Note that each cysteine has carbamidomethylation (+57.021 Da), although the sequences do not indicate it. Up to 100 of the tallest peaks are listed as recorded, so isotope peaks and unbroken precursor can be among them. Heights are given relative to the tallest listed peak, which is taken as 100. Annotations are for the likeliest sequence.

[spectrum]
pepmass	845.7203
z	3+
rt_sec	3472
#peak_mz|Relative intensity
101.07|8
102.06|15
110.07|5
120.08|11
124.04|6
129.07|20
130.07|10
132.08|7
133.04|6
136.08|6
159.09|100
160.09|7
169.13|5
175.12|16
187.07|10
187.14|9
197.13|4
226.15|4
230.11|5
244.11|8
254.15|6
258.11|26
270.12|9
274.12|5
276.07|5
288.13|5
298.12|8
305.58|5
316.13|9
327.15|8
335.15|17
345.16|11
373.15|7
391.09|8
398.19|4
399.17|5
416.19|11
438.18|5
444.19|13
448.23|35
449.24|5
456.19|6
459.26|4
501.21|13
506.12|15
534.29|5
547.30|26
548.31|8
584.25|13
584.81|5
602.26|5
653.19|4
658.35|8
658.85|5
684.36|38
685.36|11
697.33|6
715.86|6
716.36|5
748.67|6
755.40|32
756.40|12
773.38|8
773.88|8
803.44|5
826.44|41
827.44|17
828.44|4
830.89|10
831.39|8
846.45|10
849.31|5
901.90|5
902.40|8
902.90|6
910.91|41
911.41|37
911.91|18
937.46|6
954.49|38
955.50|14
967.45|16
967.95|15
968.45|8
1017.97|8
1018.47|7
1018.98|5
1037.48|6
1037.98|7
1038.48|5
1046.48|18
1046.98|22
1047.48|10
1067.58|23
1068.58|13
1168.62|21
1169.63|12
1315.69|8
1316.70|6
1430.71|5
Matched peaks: 175.12 is y1, 335.15 is y2, 448.23 is y3, 547.30 is y4, 684.36 is y5, 755.40 is y6, 826.44 is y7, 954.49 is y8, 1067.58 is y9, 534.29 is y9^2, 1168.62 is y10, 584.81 is y10^2, 1315.69 is y11, 658.35 is y11^2, 1430.71 is y12, 715.86 is y12^2, 773.38 is y13^2, 830.89 is y14^2, 910.91 is y15^2, 967.45 is y16^2, 1017.97 is y17^2, 1046.48 is y18^2, 129.07 is b2, 258.11 is b3, 444.19 is b4, 501.21 is b5, 602.26 is b6, 937.46 is y8-NH3, 901.90 is y15-H2O^2, 902.40 is y15-NH3^2, 1037.48 is y18-H2O^2, 584.25 is b6-H2O, 697.33 is b7-H2O, 101.07 is a2, 230.11 is a3, 416.19 is a4, 187.07 is GE internal, 244.11 is WG internal, 274.12 is IC internal, 276.07 is CD internal, 288.13 is EW-CO internal, 298.12 is EW-H2O internal, 316.13 is EW internal, 327.15 is WGT-H2O internal, 345.16 is WGT internal, 373.15 is GEW internal, 391.09 is CDD internal, 506.12 is CDDD internal, 102.06 is E immonium, 110.07 is H immonium, 120.08 is F immonium, 133.04 is C(cam) immonium, 159.09 is W immonium, 160.09 is W immonium iso1, 449.24 is y3 iso1, 548.31 is y4 iso1, 658.85 is y11^2 iso1, 685.36 is y5 iso1, 716.36 is y12^2 iso1, 756.40 is y6 iso1, 773.88 is y13^2 iso1, 827.44 is y7 iso1, 828.44 is y7 iso2, 831.39 is y14^2 iso1, 902.90 is y15-NH3^2 iso1, 911.41 is y15^2 iso1, 911.91 is y15^2 iso2, 955.50 is y8 iso1, 967.95 is y16^2 iso1, 968.45 is y16^2 iso2, 1018.47 is y17^2 iso1, 1018.98 is y17^2 iso2, 1037.98 is y18-H2O^2 iso1, 1038.48 is y18-H2O^2 iso2, 1046.98 is y18^2 iso1, 1047.48 is y18^2 iso2, 1068.58 is y9 iso1, 1169.63 is y10 iso1, 1316.70 is y11 iso1
Peptide call: AGEWGTICDDDFTLQAAHVLCR 0.99
Elemental formula: C108H163N31O36S2
Calculated mass: 2534.1318 Da
Precursor mass error: +2.8 ppm
From protein: Lysyl oxidase homolog 3 (Loxl3, Q9Z175)
Residues: 64-85
Taxon: Mus musculus
Precursor neutral mass: 2534.139 Da

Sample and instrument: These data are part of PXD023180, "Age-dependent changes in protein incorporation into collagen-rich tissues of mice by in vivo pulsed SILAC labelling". The sample was taken from Mus musculus. Conditions of this sample: treatment: pulsed SILAC heavy lysine diet. Digestion of the proteins employed trypsin. Which fragmentation method? HCD.